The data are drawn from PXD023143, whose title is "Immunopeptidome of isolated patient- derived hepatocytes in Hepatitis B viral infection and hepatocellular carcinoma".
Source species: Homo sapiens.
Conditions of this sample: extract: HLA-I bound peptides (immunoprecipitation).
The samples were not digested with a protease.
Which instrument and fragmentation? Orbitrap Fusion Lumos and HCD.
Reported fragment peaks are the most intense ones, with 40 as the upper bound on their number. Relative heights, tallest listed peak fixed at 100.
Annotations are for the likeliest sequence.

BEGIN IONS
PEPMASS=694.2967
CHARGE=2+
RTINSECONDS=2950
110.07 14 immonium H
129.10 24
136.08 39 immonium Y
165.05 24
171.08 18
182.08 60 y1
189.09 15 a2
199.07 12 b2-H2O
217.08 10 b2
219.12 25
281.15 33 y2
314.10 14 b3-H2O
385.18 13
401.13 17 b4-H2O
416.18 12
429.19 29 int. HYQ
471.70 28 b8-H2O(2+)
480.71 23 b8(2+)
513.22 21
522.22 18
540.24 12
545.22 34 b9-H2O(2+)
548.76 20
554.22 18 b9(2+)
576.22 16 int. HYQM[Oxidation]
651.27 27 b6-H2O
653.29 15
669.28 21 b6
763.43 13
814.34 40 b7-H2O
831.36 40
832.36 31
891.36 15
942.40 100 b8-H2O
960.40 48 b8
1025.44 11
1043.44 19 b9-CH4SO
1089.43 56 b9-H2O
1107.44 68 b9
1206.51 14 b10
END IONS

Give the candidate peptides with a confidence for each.
ESDSIHYQM[Oxidation]VY (secure, 99%)

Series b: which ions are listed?
b2, b6, b8, b9 and b10.

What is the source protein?
ER membrane protein complex subunit 1 (EMC1, Q8N766), residues 169 to 179.

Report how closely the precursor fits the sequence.
+1.9 ppm, based on a calculated m/z of 694.2954.

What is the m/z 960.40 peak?
Ion: b8. m/z: 960.40. Corresponds to the first 8 residues (ESDSIHYQ), charge 1+.